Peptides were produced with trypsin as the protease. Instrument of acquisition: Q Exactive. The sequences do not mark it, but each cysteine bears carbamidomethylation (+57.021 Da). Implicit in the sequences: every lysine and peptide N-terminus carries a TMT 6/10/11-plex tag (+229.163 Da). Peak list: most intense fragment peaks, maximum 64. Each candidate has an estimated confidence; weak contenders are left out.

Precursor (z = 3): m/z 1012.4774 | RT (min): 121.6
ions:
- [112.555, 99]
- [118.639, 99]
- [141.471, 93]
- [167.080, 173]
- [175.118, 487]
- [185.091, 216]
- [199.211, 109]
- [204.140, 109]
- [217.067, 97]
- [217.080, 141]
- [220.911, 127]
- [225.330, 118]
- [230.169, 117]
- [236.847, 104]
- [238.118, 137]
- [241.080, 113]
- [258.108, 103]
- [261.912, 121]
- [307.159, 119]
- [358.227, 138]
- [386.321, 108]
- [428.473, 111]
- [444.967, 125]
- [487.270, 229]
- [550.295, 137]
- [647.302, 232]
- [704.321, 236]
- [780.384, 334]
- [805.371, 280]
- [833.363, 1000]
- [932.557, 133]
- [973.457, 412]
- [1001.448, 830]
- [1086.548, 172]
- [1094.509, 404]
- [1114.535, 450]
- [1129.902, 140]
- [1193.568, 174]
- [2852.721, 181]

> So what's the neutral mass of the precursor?
3034.410 Da; that is (m/z − 1.00728) times 3.

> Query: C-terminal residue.
Arginine, R.

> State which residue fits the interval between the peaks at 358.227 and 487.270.
The interval measures 129.043 and matches glutamate (E), residue mass 129.043.

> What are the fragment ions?
167.080 is int. PS-H2O, 175.118 is y1, 185.091 is int. PS, 217.080 is int. SE, 230.169 is whole tag, 258.108 is int. EQ, 358.227 is b1, 487.270 is b2, 550.295 is y4, 647.302 is b3, 704.321 is b4, 780.384 is y6, 805.371 is a5, 833.363 is b5, 973.457 is a7, 1001.448 is b7, 1094.509 is y9, 1114.535 is b8, 1193.568 is y10

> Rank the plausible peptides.
QECGEPALPSASEEQVAQDTEEVFR (prob. 99%)

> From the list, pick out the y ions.
y1, y4, y6, y9 and y10.